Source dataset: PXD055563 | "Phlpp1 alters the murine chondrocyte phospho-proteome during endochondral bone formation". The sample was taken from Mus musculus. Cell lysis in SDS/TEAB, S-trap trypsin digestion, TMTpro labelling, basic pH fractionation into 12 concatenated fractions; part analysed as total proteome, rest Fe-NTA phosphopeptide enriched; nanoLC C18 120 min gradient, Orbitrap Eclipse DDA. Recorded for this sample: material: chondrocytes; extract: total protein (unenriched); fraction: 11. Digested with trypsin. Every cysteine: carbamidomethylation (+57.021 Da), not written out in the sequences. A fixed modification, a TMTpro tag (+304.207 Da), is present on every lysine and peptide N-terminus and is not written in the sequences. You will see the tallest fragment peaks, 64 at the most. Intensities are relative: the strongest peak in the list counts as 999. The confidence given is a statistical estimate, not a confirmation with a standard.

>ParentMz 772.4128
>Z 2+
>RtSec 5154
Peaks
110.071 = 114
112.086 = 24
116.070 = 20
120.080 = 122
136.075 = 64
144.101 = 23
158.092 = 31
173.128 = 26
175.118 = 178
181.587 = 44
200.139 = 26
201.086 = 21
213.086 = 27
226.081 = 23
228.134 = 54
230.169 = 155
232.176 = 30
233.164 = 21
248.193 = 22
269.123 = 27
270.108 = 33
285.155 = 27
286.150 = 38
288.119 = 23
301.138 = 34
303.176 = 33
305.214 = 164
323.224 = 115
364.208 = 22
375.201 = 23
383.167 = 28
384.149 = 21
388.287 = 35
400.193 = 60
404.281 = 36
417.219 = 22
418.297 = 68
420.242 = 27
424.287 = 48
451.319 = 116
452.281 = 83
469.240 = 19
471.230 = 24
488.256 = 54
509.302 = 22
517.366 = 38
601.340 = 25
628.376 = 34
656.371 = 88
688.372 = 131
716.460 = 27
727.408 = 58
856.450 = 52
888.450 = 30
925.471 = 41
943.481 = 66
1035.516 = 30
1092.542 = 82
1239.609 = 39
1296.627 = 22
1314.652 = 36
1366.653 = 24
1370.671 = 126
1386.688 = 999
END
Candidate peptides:
1) FGFAESIANQR [secure, 99%]
Formula: C63[13C]7H107N17[15N]2O20; Precursor mass error: -0.3 ppm; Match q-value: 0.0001; Protein match: Exosome complex component RRP45 (Exosc9, Q9JHI7); Position in protein: 282-292; Species: Mus musculus; Observed mass: 1542.811 Da
Matched peaks: 112.086 [R-NH3 immonium] | 120.080 [F immonium] | 158.092 [y1-NH3] | 175.118 [y1] | 270.108 [internal-AES-H2O] | 286.150 [y2-NH3] | 288.119 [internal-AES] | 303.176 [y2] | 305.214 [cleaved tag] | 400.193 [y3-NH3] | 417.219 [y3] | 424.287 [a1] | 452.281 [b1] | 471.230 [y4-NH3] | 488.256 [y4] | 509.302 [b2] | 601.340 [y5] | 628.376 [a3] | 656.371 [b3] | 688.372 [y6] | 727.408 [b4] | 856.450 [b5] | 888.450 [y8] | 925.471 [b6-H2O] | 943.481 [b6] | 1035.516 [y9] | 1092.542 [y10]